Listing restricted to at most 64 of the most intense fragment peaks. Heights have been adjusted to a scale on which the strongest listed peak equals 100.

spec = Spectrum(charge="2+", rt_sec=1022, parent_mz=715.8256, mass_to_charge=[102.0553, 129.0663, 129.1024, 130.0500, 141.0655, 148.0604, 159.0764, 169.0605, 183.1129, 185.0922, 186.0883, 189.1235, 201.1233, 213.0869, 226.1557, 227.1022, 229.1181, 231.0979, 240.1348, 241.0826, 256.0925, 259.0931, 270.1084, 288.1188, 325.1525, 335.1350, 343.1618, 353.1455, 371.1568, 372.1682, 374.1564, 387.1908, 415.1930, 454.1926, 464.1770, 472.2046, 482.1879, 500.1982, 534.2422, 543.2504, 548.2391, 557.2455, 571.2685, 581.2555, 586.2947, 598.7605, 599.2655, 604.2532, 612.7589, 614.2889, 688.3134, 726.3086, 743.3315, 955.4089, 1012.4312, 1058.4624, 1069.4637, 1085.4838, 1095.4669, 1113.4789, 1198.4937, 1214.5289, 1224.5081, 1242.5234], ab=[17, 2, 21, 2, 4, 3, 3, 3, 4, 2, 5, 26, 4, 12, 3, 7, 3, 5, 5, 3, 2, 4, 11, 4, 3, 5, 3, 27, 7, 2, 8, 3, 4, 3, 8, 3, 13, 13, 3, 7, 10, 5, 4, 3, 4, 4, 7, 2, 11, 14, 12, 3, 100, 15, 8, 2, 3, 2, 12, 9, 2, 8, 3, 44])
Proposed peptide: REEQAEPDGTEVA (99%)
Modified residues: none
Matched intensity: 73%
Backbone bonds with an ion: 8 of 12
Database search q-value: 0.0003
Order not fixed by the main ion series: R1-E3, P7-D8, V12-A13
Peak labels: y2 (189.1235), y7 (688.3134), b3 (415.1930), b4 (543.2504), b5 (614.2889), b6 (743.3315), b6++ (372.1682), b8 (955.4089), b9 (1012.4312), b10 (1113.4789), b10++ (557.2455), b11 (1242.5234), b6-NH3 (726.3086), b10-H2O (1095.4669), b10-H2O++ (548.2391), b11-H2O (1224.5081), b11-H2O++ (612.7589), a5 (586.2947), a10 (1085.4838), a11 (1214.5289), internal GT-H2O (141.0655), internal GT (159.0764), internal PD-CO (185.0922), internal EV-CO (201.1233), internal PD (213.0869), internal EP (227.1022), internal EV (229.1181), internal TE (231.0979), internal EE-H2O (241.0826), internal EE (259.0931), internal PDG (270.1084), internal GTE (288.1188), internal PDGT (371.1568), internal PDGTE (500.1982), internal PDGTEV (599.2655), imm(E) (102.0553)

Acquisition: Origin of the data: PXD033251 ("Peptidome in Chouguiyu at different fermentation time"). The sample was taken from Siniperca chuatsi. Experimental condition: material: fermented fish (Chouguiyu); treatment: spontaneous fermentation; time: 8 days fermentation; extract: peptide extract (0.01 M HCl, ethanol deproteinised). No digest: the peptides were measured without adding a protease. The mass spectrometer used was Q Exactive HF, with HCD as the fragmentation method.